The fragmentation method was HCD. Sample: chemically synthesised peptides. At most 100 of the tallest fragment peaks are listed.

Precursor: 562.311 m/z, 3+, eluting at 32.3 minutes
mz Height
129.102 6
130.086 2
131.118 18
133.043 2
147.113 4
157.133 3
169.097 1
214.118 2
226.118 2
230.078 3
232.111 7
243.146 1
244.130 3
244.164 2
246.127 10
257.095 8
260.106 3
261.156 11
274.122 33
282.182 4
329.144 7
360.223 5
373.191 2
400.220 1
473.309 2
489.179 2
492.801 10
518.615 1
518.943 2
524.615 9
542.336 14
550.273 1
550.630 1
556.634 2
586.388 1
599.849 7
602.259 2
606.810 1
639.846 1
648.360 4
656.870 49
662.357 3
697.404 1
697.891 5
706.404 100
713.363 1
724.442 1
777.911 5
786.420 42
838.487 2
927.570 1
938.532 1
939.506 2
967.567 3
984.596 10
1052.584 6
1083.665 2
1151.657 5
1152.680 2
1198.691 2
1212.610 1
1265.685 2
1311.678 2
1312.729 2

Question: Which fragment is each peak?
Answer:
* 129.102 = y1-H2O+
* 130.086 = y1-NH3+
* 133.043 = imm C(cam)
* 147.113 = y1+
* 214.118 = int(VN)
* 230.078 = int(ND)
* 232.111 = int(C[+57.0215]V-CO)
* 243.146 = y2-H2O+
* 244.130 = y2-NH3+
* 246.127 = a2+
* 260.106 = int(C[+57.0215]V)
* 261.156 = y2+
* 274.122 = b2+
* 329.144 = int(VND)
* 360.223 = y3+
* 373.191 = b3+
* 473.309 = y4+
* 489.179 = int(C[+57.0215]VND)
* 492.801 = y9++
* 524.615 = y14+++
* 542.336 = y10++
* 550.273 = b10++
* 556.634 = precursor-NH3+++
* 586.388 = y5+
* 599.849 = y11++
* 602.259 = b5+
* 606.810 = b11++
* 648.360 = y12-NH3++
* 656.870 = y12++
* 697.404 = y13-H2O++
* 697.891 = y13-NH3++
* 706.404 = y13++
* 777.911 = y14-NH3++
* 786.420 = y14++
* 927.570 = y8+
* 967.567 = y9-NH3+
* 984.596 = y9+
* 1083.665 = y10+
* 1198.691 = y11+
* 1212.610 = b11+
* 1312.729 = y12+

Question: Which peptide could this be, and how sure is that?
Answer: LC[+57.0215]VNDVGGQRILVNK - secure, 99%